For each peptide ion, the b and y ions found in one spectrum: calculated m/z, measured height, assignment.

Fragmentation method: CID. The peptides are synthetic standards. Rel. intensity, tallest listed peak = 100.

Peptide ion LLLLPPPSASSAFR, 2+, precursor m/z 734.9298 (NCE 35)
1129.60=2 (y11)
1016.52=100 (y10)
919.46=5 (y9)
831.53=1 (b8)
822.41=2 (y8)
725.36=10 (y7)
621.85=3 (y12(2+))
565.30=6 (y11(2+))
550.40=2 (b5)
508.76=49 (y10(2+))
460.24=3 (y9(2+))
453.34=16 (b4)
340.26=20 (b3)
227.18=5 (b2)

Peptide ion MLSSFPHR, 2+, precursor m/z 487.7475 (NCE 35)
843.45=12 (y7)
800.38=11 (b7)
730.36=100 (y6)
663.32=10 (b6)
643.33=17 (y5)
566.26=10 (b5)
556.30=17 (y4)
422.23=10 (y7(2+))
419.20=6 (b4)
409.23=39 (y3)
365.69=22 (y6(2+))
332.16=7 (b3)
322.17=3 (y5(2+))
312.18=19 (y2)
245.13=28 (b2)
175.12=14 (y1)

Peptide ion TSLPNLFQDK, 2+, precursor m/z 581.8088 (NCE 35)
1016.50=1 (b9)
974.53=11 (y8)
901.48=2 (b8)
861.45=100 (y7)
773.42=1 (b7)
764.39=3 (y6)
650.35=2 (y5)
626.35=4 (b6)
537.27=9 (y4)
531.28=1 (y9(2+))
487.77=45 (y8(2+))
431.23=21 (y7(2+))
390.20=3 (y3)
302.17=4 (b3)
262.14=2 (y2)
189.09=3 (b2)

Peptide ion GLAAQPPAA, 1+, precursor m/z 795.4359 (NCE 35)
706.39=16 (b8)
635.35=2 (b7)
625.33=1 (y7)
554.29=2 (y6)
538.30=7 (b6)
483.26=4 (y5)
441.25=2 (b5)
355.20=100 (y4)
258.14=6 (y3)

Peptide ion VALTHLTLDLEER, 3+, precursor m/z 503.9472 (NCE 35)
964.55=3 (b9)
875.45=2 (y7)
849.52=1 (b8)
774.40=4 (y6)
736.44=4 (b7)
705.88=33 (y12(2+))
670.36=100 (y11(2+))
661.32=24 (y5)
635.39=2 (b6)
613.82=8 (y10(2+))
603.84=3 (b11(2+))
563.30=4 (y9(2+))
546.29=14 (y4)
539.32=4 (b10(2+))
522.30=1 (b5)
494.77=10 (y8(2+))
482.78=21 (b9(2+))
438.23=1 (y7(2+))
433.20=11 (y3)
425.26=3 (b8(2+))
387.70=2 (y6(2+))
368.72=2 (b7(2+))
331.16=2 (y5(2+))
304.16=5 (y2)
273.65=3 (y4(2+))
175.12=2 (y1)
171.11=5 (b2)

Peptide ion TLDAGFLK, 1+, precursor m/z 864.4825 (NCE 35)
763.43=3 (y7)
718.38=15 (b7)
650.35=31 (y6)
605.29=23 (b6)
535.32=100 (y5)
464.29=16 (y4)
458.22=3 (b5)
407.27=9 (y3)
401.20=3 (b4)
330.17=3 (b3)
260.20=4 (y2)

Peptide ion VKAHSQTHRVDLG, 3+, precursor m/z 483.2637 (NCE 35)
1012.52=5 (y9)
925.48=2 (y8)
797.43=5 (y7)
752.40=1 (b7)
696.38=6 (y6)
686.88=14 (b12(2+))
674.86=32 (y12(2+))
651.36=5 (b6)
630.33=29 (b11(2+))
610.81=100 (y11(2+))
575.29=14 (y10(2+))
572.82=3 (b10(2+))
559.32=9 (y5)
523.30=5 (b5)
506.76=13 (y9(2+))
445.24=14 (b8(2+))
436.27=9 (b4)
403.22=2 (y4)
399.22=4 (y7(2+))
376.71=3 (b7(2+))
348.69=5 (y6(2+))
326.18=2 (b6(2+))
299.21=2 (b3)
228.17=8 (b2)
189.12=3 (y2)

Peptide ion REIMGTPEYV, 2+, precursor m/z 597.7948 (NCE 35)
1077.50=8 (b9)
914.44=45 (b8)
796.35=7 (y7)
688.34=100 (b6)
665.31=8 (y6)
608.29=3 (y5)
587.30=4 (b5)
539.26=97 (b9(2+))
530.28=66 (b4)
507.24=84 (y4)
457.72=7 (b8(2+))
410.19=3 (y3)
399.24=9 (b3)
393.20=1 (b7(2+))
281.15=15 (y2)

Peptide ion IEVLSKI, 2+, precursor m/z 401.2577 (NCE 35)
688.42=10 (y6)
670.41=48 (b6)
559.38=100 (y5)
542.32=4 (b5)
460.31=25 (y4)
455.29=5 (b4)
347.23=9 (y3)
344.72=3 (y6(2+))
342.20=14 (b3)
335.71=17 (b6(2+))
280.19=2 (y5(2+))
260.20=2 (y2)
243.13=62 (b2)
132.10=12 (y1)